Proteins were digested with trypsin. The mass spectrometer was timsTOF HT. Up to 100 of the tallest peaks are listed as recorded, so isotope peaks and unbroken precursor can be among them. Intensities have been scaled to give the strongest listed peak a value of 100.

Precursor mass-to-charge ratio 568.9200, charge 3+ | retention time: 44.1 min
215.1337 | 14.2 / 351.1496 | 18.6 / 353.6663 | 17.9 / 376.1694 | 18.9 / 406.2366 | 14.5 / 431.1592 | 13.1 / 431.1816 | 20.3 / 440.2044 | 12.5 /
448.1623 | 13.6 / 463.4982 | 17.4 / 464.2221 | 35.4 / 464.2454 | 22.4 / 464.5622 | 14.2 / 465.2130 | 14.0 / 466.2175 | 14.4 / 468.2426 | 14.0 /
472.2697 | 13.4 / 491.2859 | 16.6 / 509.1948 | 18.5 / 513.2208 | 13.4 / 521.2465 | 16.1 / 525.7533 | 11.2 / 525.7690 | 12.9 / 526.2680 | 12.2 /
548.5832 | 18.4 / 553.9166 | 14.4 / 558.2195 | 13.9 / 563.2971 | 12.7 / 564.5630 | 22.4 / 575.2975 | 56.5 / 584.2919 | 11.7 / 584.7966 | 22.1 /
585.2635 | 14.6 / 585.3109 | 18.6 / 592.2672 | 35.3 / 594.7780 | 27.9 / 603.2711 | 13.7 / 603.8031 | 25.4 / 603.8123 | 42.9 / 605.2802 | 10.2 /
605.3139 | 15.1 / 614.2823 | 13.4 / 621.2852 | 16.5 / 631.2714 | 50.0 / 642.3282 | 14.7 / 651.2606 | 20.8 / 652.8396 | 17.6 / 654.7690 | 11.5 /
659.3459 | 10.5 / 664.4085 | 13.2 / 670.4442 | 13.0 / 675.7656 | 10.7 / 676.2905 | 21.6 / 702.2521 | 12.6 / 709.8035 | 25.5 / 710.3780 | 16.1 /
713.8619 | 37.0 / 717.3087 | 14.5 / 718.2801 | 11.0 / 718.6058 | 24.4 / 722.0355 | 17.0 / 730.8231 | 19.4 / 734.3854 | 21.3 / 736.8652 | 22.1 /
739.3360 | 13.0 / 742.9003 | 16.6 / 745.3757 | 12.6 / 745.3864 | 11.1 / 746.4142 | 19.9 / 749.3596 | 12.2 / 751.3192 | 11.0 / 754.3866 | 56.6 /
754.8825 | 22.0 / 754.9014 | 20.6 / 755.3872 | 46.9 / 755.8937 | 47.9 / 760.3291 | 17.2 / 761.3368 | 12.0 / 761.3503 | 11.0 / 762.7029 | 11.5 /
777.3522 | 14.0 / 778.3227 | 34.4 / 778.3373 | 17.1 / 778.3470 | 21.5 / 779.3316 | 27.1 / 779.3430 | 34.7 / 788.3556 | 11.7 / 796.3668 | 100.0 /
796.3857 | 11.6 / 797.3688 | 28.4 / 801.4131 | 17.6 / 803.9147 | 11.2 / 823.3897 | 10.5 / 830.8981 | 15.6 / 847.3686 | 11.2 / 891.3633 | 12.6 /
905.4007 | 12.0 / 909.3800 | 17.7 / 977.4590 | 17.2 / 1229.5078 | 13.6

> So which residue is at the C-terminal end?
K (lysine).

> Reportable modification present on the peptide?
No, there is none to report.

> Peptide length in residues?
The peptide is 14 residues long.

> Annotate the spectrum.
796.3668,y7
631.2714,b5
464.2221,y4
592.2672,y5
779.3430,y7-17
797.3688,y7 isotope
778.3470,y7-18
909.3800,b7
760.3291,b6-18
778.3373,b6
603.2711,a5
739.3360,y6
891.3633,b7-18
761.3368,b6-18 isotope
788.3556,y13^2

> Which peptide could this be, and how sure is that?
- EERDTFMGFQDVCK - 0.99

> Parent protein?
Crotonobetainyl-CoA reductase (NEF87_003131, A0ABY6HW85), residues 43 to 56.